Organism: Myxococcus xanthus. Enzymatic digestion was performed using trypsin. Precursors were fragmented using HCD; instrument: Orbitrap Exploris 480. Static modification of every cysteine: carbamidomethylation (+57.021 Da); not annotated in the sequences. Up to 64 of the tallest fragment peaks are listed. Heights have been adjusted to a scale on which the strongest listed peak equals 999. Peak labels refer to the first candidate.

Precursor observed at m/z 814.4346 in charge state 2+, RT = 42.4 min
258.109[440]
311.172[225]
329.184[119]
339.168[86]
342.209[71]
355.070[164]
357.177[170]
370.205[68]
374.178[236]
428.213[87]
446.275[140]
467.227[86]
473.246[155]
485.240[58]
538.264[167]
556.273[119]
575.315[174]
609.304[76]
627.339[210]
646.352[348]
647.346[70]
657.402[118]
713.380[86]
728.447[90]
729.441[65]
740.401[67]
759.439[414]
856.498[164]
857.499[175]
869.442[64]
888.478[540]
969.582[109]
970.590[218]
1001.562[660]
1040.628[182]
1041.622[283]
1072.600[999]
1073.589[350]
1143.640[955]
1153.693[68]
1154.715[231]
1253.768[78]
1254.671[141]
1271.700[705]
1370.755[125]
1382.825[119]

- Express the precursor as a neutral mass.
  Evaluating 2 × (m/z − 1.00728) gives 1626.855 Da.

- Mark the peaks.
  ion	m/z
b3	258.109
a4	329.184
b4-18	339.168
b4	357.177
y4	446.275
b5-18	467.227
b5	485.240
b6-18	538.264
b6	556.273
y5	575.315
b7-18	609.304
y6	646.352
b8	740.401
y7	759.439
b9	869.442
y8	888.478
y9	1001.562
y10	1072.600
y11	1143.640
y12-17	1254.671
y12	1271.700
y13	1370.755

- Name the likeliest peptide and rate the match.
  EGAVQAALEIAETGLR
Confidence in the match: high